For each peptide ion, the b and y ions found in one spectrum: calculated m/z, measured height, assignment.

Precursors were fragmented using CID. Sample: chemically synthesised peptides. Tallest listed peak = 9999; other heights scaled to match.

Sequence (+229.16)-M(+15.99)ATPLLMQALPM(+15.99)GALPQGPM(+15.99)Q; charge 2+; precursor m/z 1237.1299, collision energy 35
391.165 = 200 y3
448.186 = 500 y4
549.290 = 300 b3
646.343 = 600 b4
673.297 = 6401 y6
759.427 = 300 b5
786.381 = 1200 y7
857.419 = 200 y8
872.511 = 500 b6
914.440 = 500 y9
1003.552 = 600 b7
1131.610 = 700 b8
1158.528 = 9999 y11
1202.647 = 1300 b9
1271.612 = 800 y12
1315.732 = 9901 b10
1342.649 = 400 y13
1470.708 = 400 y14
1559.820 = 300 b12
1601.748 = 300 y15
1687.878 = 1000 b14
1714.833 = 200 y16
1800.962 = 5600 b15
1827.917 = 400 y17
1924.969 = 300 y18

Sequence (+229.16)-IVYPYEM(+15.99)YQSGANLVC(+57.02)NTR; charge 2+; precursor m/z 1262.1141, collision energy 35
390.210 = 100 y3
442.323 = 6000 b2
546.267 = 100 y10^2
550.240 = 2300 y4
605.386 = 9999 b3
649.309 = 1800 y5
691.828 = 200 y12^2
702.439 = 700 b4
762.393 = 1500 y6
765.345 = 100 y13^2
829.867 = 500 y14^2
865.502 = 1500 b5
876.436 = 1899 y7
911.398 = 300 y15^2
947.473 = 1899 y8
959.925 = 1500 y16^2
994.545 = 3899 b6
1004.494 = 2700 y9
1041.456 = 2700 y17^2
1090.991 = 700 y18^2
1091.526 = 5497 y10
1141.580 = 1000 b7
1219.585 = 2700 y11
1304.643 = 1100 b8
1382.648 = 1700 y12
1432.702 = 2400 b9
1519.734 = 500 b10
1529.683 = 1400 y13
1576.755 = 400 b11
1647.793 = 600 b12
1658.726 = 600 y14
1821.789 = 500 y15
1874.920 = 1200 b14
1918.842 = 7900 y16
1973.988 = 1500 b15

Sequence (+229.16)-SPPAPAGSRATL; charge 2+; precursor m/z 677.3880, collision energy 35
317.202 = 4099 b1
386.719 = 700 y8^2
422.238 = 100 y9^2
470.764 = 400 y10^2
511.308 = 200 b3
519.291 = 9999 y11^2
525.798 = 1400 b9^2
547.320 = 400 y5
561.317 = 500 b10^2
582.345 = 2199 b4
604.341 = 400 y6
611.841 = 1400 b11^2
750.435 = 500 b6
772.431 = 2300 y8
807.456 = 200 b7
843.468 = 500 y9
894.488 = 200 b8
940.521 = 1500 y10
1037.574 = 8900 y11